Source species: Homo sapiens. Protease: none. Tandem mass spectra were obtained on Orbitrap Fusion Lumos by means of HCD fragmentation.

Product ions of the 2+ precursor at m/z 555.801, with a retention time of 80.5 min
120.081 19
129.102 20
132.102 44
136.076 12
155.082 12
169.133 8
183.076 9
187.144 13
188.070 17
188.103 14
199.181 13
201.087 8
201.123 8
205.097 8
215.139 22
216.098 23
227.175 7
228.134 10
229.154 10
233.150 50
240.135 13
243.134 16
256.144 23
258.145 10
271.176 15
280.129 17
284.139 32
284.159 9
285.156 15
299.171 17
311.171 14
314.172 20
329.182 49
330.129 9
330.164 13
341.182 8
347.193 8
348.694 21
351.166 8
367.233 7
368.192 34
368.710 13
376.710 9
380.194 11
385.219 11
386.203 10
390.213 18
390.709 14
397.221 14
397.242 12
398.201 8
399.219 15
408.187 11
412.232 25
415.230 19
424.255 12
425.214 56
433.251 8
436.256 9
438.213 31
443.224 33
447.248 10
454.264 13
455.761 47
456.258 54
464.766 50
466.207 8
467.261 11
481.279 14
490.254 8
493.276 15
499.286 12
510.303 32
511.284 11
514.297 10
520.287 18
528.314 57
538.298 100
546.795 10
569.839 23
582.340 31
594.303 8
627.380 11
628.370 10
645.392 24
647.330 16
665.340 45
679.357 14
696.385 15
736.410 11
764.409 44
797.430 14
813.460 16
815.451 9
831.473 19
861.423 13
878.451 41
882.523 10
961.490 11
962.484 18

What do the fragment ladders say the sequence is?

The precursor at m/z 555.801, charge 2+, has a neutral mass of 1109.587 Da.

y series (read from the C-terminus; start 19.018, water plus a proton):
y1 132.102: +113.084 = L/I
y2 233.150: +101.048 = T
y3 347.193: +114.043 = N
y? 645.392: +298.199 = residues not identified by this step
y? 831.473: +186.081 = W
Whole peptide (MH+) minus the last y ion: 279.12 = residues not identified by this step

b-ion ladder, read starting at the N-terminus, from a single proton (1.007):
b? 183.076: +182.069 = residues not identified by this step
b? 280.129: +97.053 = P
b? 466.207: +186.078 = W
b? 594.303: +128.096 = K
b? 665.340: +71.037 = A
b? 764.409: +99.069 = V
b? 878.451: +114.042 = N
Step from the final b ion to the whole peptide (MH+ - H2O): 214.13 = maybe L/I + T; order not shown

From these steps alone: <gap 182.069>PWKAVNTL. L = Leu or Ile.

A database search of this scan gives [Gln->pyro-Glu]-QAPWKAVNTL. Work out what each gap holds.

Gap 182.069 -> [Gln->pyro-Glu]-QA (182.069)
Total: 1109.587 Da calculated, 1109.587 Da from the precursor.

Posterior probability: 99%
Assigned peaks: 132.102 (y1), 155.082 (a2), 183.076 (b2), 215.139 (y2-H2O), 233.150 (y2), 280.129 (b3), 285.156 (internal AVN), 329.182 (y3-H2O), 330.164 (y3-NH3), 347.193 (y3), 386.203 (internal AVNT), 412.232 (internal PWK), 438.213 (a4), 455.761 (y8-H2O 2+), 456.258 (y8-H2O 2+ M+1), 464.766 (y8 2+), 466.207 (b4), 490.254 (b9 2+), 499.286 (y5-H2O), 546.795 (precursor-H2O 2+), 582.340 (internal PWKAV), 594.303 (b5), 627.380 (y6-H2O), 628.370 (y6-NH3), 645.392 (y6), 647.330 (b6-H2O), 665.340 (b6), 696.385 (internal PWKAVN), 736.410 (a7), 764.409 (b7), 813.460 (y7-H2O), 831.473 (y7), 861.423 (b8-NH3), 878.451 (b8), 961.490 (b9-H2O)